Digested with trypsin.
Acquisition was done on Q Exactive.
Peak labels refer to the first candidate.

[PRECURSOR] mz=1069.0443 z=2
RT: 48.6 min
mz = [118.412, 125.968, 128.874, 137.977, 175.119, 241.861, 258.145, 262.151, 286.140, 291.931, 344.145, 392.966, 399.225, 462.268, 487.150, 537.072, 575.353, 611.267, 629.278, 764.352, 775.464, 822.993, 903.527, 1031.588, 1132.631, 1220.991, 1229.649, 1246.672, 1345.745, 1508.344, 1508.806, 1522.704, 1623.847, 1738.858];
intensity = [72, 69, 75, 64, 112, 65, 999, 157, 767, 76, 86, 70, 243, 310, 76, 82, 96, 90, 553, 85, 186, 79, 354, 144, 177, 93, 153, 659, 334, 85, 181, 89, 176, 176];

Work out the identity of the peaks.
y1 at 175.119; a3 at 258.145; y2 at 262.151; b3 at 286.140; internal-LDD at 344.145; b4 at 399.225; y4 at 462.268; y5 at 575.353; b6-H2O at 611.267; b6 at 629.278; y7 at 775.464; y9 at 903.527; y10 at 1031.588; y11 at 1132.631; y12-NH3 at 1229.649; y12 at 1246.672; y13 at 1345.745; y14 at 1508.806; y15 at 1623.847; y16 at 1738.858

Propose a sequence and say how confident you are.
GDLLDDYVNTQGASLLSLSR
Confidence: 99%

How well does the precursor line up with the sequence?
+2.0 ppm, based on a calculated m/z of 1069.0422.

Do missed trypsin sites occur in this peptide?
The peptide contains none.